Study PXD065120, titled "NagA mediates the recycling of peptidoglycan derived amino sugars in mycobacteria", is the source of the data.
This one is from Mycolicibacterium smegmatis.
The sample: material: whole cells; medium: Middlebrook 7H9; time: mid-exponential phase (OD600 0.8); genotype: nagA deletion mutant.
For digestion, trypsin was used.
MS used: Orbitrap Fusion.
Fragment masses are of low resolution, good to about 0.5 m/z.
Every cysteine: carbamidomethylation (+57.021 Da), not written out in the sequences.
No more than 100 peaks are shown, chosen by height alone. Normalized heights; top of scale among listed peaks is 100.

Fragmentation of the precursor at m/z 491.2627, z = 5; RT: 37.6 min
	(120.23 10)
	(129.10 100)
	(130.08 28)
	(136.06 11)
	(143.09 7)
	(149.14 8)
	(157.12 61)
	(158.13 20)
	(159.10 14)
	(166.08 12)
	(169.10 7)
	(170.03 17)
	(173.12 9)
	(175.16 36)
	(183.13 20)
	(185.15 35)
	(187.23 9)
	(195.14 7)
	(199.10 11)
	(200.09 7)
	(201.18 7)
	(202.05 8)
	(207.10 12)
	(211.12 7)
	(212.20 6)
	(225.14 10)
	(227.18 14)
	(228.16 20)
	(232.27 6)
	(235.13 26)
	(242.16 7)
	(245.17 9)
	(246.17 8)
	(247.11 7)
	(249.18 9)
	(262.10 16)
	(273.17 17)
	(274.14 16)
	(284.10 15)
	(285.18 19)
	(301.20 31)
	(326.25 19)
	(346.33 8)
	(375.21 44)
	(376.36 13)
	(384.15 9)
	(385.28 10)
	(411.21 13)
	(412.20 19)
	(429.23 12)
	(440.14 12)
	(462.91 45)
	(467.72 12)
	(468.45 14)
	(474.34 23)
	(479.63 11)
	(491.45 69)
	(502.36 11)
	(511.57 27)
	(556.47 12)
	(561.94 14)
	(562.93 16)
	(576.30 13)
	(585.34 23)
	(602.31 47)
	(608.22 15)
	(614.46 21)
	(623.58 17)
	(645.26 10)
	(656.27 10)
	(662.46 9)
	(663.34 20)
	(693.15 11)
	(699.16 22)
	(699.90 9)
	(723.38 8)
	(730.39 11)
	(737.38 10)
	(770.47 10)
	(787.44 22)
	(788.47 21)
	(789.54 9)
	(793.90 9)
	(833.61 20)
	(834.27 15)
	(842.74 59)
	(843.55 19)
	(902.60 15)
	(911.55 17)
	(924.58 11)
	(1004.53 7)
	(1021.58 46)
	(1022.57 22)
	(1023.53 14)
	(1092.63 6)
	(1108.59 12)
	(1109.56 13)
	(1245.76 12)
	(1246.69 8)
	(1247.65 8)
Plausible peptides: {"LAGVQYHPEVLHSPHGQQVLSR": "99%"}
Modified residues: none
Calculated mass: 2451.2771 Da
Error: -0.0 ppm
Cleavages seen: 15 of 21
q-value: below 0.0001
Precursor neutral mass: 2451.277 Da
What each peak is:
175.16,y1 +R
262.10,y2 +S
375.21,y3 +L
474.34,y4 +V
602.31,y5 +Q
730.39,y6 +Q
787.44,y7 +G
924.58,y8 +H
462.91,y8 2+
1021.58,y9 +P
1108.59,y10 +S
1245.76,y11 +H
623.58,y11 2+
793.90,y14 2+ +EVL
842.74,y15 2+ +P
185.15,b2 +LA
242.16,b3 +G
245.17,y2-NH3
585.34,y5-NH3
770.47,y7-NH3
1004.53,y9-NH3
157.12,a2 or y1-H2O
833.61,b15 2+ or y15-H2O 2+
136.06,imm Y
376.36,y3 iso1
1022.57,y9 iso1
1246.69,y11 iso1